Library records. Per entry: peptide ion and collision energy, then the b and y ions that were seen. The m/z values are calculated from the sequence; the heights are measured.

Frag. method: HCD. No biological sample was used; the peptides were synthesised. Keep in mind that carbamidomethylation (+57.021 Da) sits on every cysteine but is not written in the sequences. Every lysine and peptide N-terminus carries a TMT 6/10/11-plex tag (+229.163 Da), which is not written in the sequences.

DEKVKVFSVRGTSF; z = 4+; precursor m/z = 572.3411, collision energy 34
166.086 = 100 <y1+>
253.118 = 68 <y2+>
345.197 = 95 <b1+>
416.252 = 21 <b3++>
429.946 = 47 <b5+++>
462.969 = 53 <b6+++>
465.787 = 16 <b4++>
474.240 = 21 <b2+>
511.992 = 37 <b7+++>
541.002 = 74 <b8+++>
574.025 = 63 <b9+++>
605.042 = 32 <y12+++>
648.056 = 95 <y13+++>
666.357 = 11 <y6+>
678.896 = 16 <y10++>
707.759 = 11 <b13+++>
728.430 = 5 <y11++>
753.389 = 11 <y7+>
767.484 = 5 <b7++>
811.000 = 11 <b8++>
900.457 = 26 <y8+>
999.526 = 11 <y9+>

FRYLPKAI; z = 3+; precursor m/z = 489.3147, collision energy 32
132.102 = 6 <y1+>
203.139 = 10 <y2+>
267.173 = 32 <b2++>
329.228 = 21 <y4++>
348.705 = 16 <b3++>
405.247 = 22 <b4++>
453.774 = 5 <b5++>
545.353 = 4 <y7++>
560.397 = 18 <y3+>
632.403 = 8 <b6++>
657.450 = 100 <y4+>
667.921 = 5 <b7++>
770.534 = 5 <y5+>
809.487 = 7 <b4+>
933.597 = 6 <y6+>

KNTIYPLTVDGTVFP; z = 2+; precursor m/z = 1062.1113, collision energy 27
116.071 = 4 <y1+>
263.139 = 25 <y2+>
644.905 = 6 <b7++>
695.429 = 17 <b8++>
744.963 = 15 <b9++>
802.477 = 49 <b10++>
830.987 = 19 <b11++>
881.511 = 89 <b12++>
915.603 = 14 <b4+>
931.045 = 100 <b13++>
1004.580 = 86 <b14++>
1078.666 = 31 <b5+>
1288.803 = 6 <b7+>
1389.851 = 4 <b8+>

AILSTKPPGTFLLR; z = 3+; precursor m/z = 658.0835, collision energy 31
175.119 = 27 <y1+>
288.203 = 1 <y2+>
301.207 = 13 <b1+>
402.242 = 1 <y7++>
414.291 = 13 <b2+>
450.769 = 9 <y8++>
527.375 = 8 <b3+>
536.860 = 100 <b6++>
585.387 = 6 <b7++>
614.407 = 5 <b4+>
629.398 = 10 <y9++>
662.424 = 4 <b9++>
679.922 = 7 <y10++>
706.425 = 1 <y6+>
712.948 = 14 <b10++>
715.455 = 2 <b5+>
723.438 = 19 <y11++>
779.980 = 28 <y12++>
786.482 = 33 <b11++>
803.477 = 9 <y7+>
836.522 = 26 <y13++>
843.024 = 44 <b12++>
899.566 = 35 <b13++>
900.530 = 51 <y8+>
1072.713 = 5 <b6+>

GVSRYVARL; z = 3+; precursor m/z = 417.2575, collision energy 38
132.102 = 12 <y1+>
229.658 = 2 <y4++>
287.192 = 55 <b1+>
288.203 = 10 <y2+>
315.200 = 76 <b4++>
359.240 = 67 <y3+>
386.260 = 100 <b2+>
389.240 = 4 <y6++>
396.732 = 25 <b5++>
446.266 = 48 <b6++>
458.309 = 76 <y4+>
473.292 = 49 <b3+>
481.785 = 61 <b7++>
482.290 = 33 <y8++>
621.372 = 64 <y5+>

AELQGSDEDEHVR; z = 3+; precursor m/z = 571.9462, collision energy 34
175.119 = 22 <y1+>
206.127 = 9 <y3++>
270.648 = 2 <y4++>
274.187 = 16 <y2+>
301.207 = 8 <b1+>
328.162 = 7 <y5++>
392.683 = 9 <y6++>
411.246 = 23 <y3+>
430.250 = 94 <b2+>
450.196 = 11 <y7++>
493.712 = 11 <y8++>
522.223 = 7 <y9++>
540.289 = 31 <y4+>
543.334 = 100 <b3+>
655.316 = 35 <y5+>
671.393 = 31 <b4+>
720.826 = 2 <b11++>
728.414 = 22 <b5+>
784.358 = 26 <y6+>
815.446 = 6 <b6+>
899.385 = 32 <y7+>
930.473 = 11 <b7+>
986.417 = 16 <y8+>
1043.439 = 46 <y9+>
1171.497 = 2 <y10+>
1174.542 = 2 <b9+>
1303.585 = 3 <b10+>

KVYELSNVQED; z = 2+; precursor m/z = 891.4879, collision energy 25
134.045 = 3 <y1+>
391.146 = 14 <y3+>
490.214 = 4 <y4+>
546.347 = 6 <b5++>
589.863 = 3 <b6++>
646.884 = 22 <b7++>
686.497 = 3 <b2+>
696.419 = 58 <b8++>
760.448 = 70 <b9++>
824.969 = 100 <b10++>
978.602 = 7 <b4+>
1091.687 = 7 <b5+>
1178.719 = 4 <b6+>
1292.761 = 7 <b7+>
1391.830 = 15 <b8+>